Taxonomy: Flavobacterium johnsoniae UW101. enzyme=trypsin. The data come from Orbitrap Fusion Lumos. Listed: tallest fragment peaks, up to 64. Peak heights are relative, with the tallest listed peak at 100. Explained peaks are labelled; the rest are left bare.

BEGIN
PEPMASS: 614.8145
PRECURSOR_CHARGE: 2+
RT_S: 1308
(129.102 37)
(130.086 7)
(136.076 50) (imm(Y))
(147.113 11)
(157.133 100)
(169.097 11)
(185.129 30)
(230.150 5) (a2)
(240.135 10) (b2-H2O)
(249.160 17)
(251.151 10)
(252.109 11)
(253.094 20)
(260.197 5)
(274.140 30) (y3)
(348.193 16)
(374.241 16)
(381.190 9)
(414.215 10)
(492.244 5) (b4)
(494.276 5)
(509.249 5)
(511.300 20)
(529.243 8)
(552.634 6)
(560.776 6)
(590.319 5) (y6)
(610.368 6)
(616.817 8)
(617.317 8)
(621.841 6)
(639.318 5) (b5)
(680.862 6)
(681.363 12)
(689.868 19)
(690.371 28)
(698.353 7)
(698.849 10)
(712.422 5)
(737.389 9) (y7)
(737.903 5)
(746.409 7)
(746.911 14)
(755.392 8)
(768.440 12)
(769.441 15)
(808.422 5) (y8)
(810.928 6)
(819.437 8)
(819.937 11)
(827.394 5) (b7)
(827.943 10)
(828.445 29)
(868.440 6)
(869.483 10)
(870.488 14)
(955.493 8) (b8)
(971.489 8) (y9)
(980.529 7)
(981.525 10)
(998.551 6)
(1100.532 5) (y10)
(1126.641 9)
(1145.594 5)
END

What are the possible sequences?
1. KEYAFSTKPAS 99%
Further peaks fit a co-eluting peptide: AIYLHDKQTGTVHNLK/3 at m/z 613.33, with y1 147.11, b2 185.13, y2 260.20, b3 348.19, y3 374.24, y4 511.30, y5 610.37, y7 768.44, y8 869.48